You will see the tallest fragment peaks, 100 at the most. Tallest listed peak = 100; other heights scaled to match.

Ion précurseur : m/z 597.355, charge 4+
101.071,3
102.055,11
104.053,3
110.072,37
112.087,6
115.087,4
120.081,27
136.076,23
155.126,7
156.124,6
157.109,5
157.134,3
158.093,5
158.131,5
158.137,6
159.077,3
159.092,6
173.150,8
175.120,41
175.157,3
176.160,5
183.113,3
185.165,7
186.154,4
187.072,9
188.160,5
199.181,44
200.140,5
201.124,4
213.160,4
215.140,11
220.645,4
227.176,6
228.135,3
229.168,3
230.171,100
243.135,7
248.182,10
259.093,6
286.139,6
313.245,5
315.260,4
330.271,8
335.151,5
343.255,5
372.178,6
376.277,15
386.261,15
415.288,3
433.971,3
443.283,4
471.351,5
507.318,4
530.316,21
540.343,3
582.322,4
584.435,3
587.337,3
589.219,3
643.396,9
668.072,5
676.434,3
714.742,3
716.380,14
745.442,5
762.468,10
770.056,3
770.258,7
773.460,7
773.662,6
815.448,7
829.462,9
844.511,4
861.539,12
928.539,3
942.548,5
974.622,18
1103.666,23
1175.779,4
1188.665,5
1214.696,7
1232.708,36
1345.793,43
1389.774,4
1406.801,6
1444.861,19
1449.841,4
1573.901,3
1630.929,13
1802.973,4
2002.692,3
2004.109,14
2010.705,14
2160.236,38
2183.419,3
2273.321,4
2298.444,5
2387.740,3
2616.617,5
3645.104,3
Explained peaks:
175.120,y1 +R
762.468,y4 +TK[TMT6plex]E
861.539,y5 +V
974.622,y6 +I
1103.666,y7 +E
1232.708,y8 +E
1345.793,y9 +L
1444.861,y10 +V
1573.901,y11 +E
1630.929,y12 +G
1802.973,y14 +GD
2160.236,y15 +K[TMT6plex]
2273.321,y16 +I
227.176,b2 +LI
584.435,b3 +K[TMT6plex]
942.548,b7
157.109,y1-H2O
158.093,y1-NH3
745.442,y4-NH3
844.511,y5-NH3
1214.696,y8-H2O
199.181,a2
286.139,int. GEV
372.178,int. LEE
530.316,int. K[TMT6plex]GD
587.337,int. K[TMT6plex]GDG
643.396,int. IK[TMT6plex]GD
102.055,imm E
112.087,imm R-NH3
230.171,intact tag
Proposed peptides:
1. LIK[TMT6plex]GDGEVLEEIVTK[TMT6plex]ER (99%)
Molecular formula: C100[13C]8H186N24[15N]2O33; Calculated monoisotopic mass: 2385.3885 Da; Share of listed intensity explained: 52%; Backbone bonds with an ion: 13 of 16; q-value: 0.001; Species: Homo sapiens

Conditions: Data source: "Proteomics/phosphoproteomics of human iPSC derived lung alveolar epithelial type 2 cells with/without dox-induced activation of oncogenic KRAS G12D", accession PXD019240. The origin of the sample is Homo sapiens. The sample: strain: iPSC line with NKX2-1 GFP and SFTPC tdTomato reporters; material: iPSC-derived alveolar epithelial type 2 cells; genotype: doxycycline-inducible KRAS G12D in AAVS1; extract: whole proteome; tmt mix: doxycycline vs vehicle. The protease here was trypsin. Recorded on Q Exactive HF-X. Fragment m/z values are singly charged equivalents where a charge could be assigned, and as recorded otherwise.